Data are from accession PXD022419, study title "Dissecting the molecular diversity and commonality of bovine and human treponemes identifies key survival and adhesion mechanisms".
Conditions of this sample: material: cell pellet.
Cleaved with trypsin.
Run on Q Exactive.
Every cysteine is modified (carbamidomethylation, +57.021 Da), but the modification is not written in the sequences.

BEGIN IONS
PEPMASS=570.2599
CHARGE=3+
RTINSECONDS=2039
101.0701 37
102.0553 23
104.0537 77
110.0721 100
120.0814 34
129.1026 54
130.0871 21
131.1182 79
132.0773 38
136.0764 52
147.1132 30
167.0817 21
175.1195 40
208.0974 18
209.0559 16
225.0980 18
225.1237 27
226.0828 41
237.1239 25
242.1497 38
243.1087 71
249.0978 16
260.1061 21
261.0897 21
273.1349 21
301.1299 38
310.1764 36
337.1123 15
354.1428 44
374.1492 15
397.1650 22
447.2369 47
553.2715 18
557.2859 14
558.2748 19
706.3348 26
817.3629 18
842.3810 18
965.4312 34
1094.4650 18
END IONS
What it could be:
1) LQNQMEMQMQHYK 0.99
Mods: none; Elemental formula: C71H113N21O22S3; Error: +2.8 ppm; Matched intensity: 67%; Protein match: Uncharacterized protein (HMPREF9195_00429, A0AA87NTM1); Protein positions: 239-251; Residues whose order the peaks leave open: L1-Q2, N3-M5, M7-Q8, M9-Q10
Fragment annotation: 110.0721 (immonium H) | 104.0537 (immonium M) | 243.1087 (internal QN) | 129.1026 (y(1)-H2O) | 136.0764 (immonium Y) | 447.2369 (y(3)) | 242.1497 (b(2)) | 301.1299 (internal HY) | 101.0701 (immonium Q) | 310.1764 (y(2)) | 965.4312 (y(7)) | 147.1132 (y(1)) | 225.1237 (b(2)-NH3) | 706.3348 (y(5)) | 102.0553 (immonium E) | 397.1650 (internal MQH) | 261.0897 (internal ME) | 260.1061 (internal QM) | 130.0871 (y(1)-NH3) | 273.1349 (internal HY-CO) | 558.2748 (y(4)-NH3) | 817.3629 (y(6)-NH3) | 1094.4650 (y(8)) | 374.1492 (internal NQM) | 557.2859 (y(4)-H2O)